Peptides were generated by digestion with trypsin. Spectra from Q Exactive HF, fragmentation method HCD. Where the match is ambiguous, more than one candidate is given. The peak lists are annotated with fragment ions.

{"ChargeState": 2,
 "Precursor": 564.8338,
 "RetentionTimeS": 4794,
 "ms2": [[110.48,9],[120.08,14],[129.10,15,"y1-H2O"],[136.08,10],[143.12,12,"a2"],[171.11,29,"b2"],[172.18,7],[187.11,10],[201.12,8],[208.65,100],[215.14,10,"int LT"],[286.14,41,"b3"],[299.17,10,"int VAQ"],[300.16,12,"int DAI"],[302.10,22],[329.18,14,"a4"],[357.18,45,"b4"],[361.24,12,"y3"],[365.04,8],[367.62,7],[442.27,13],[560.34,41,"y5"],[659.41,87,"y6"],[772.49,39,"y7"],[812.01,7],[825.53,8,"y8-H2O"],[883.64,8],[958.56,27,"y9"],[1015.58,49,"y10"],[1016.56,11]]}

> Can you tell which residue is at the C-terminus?
Residue: lysine (K).

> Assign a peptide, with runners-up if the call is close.
IGDAIVAQLTK
Conf.: 99%

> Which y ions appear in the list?
y3, y5, y6, y7, y9 and y10.